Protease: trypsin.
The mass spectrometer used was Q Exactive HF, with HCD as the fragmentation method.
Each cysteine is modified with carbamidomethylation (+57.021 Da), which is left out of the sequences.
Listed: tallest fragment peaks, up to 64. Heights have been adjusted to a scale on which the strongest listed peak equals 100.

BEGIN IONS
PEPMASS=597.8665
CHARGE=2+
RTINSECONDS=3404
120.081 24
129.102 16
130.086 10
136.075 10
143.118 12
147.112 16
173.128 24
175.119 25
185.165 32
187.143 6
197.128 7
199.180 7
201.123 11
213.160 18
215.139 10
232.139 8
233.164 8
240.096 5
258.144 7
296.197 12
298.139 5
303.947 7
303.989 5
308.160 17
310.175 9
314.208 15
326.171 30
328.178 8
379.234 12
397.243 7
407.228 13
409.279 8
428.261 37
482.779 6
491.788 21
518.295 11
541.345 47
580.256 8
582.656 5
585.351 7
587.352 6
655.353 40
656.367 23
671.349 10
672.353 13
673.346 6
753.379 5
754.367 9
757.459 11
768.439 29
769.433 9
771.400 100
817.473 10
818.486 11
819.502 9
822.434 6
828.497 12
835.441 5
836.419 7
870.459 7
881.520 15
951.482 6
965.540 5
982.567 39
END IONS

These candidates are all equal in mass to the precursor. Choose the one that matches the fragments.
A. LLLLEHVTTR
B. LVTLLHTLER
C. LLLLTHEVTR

Which one? B, LVTLLHTLER.

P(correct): 0.99
Fragment annotation: {"y1": 175.119, "a2": 185.165, "b2": 213.160, "b3-H2O": 296.197, "b3": 314.208, "y5^2": 328.178, "b4-H2O": 409.279, "y8-H2O^2": 482.779, "y8^2": 491.788, "y4": 518.295, "y5": 655.353, "y6": 768.439, "y7": 881.520, "y8-NH3": 965.540, "y8": 982.567}